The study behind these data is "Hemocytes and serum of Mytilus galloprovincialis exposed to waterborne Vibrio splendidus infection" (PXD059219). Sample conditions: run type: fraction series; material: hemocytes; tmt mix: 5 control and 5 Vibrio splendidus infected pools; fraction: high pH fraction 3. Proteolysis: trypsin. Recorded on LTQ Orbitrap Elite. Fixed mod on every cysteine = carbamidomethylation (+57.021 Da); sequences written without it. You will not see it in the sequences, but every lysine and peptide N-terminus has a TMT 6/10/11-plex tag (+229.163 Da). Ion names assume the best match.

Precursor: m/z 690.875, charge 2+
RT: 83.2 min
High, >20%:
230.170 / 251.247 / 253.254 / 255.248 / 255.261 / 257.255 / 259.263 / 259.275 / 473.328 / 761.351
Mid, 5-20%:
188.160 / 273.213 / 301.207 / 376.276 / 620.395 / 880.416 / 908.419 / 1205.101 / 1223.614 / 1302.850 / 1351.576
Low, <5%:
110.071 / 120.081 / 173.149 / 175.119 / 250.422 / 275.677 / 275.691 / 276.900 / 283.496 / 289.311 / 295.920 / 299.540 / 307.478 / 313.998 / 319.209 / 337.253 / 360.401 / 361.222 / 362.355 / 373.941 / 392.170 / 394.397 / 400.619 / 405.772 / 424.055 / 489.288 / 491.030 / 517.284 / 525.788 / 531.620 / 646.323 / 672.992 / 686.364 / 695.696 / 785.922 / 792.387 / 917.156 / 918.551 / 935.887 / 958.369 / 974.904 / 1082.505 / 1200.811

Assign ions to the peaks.
376.276 y(1), 473.328 y(2), 620.395 y(3), 301.207 b(1), 517.284 b(3), 646.323 b(4), 761.351 b(5), 908.419 b(6), 273.213 a(1), 489.288 a(3), 120.081 Imm-F, 230.170 intact tag

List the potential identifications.
ASEEDFPK - 98%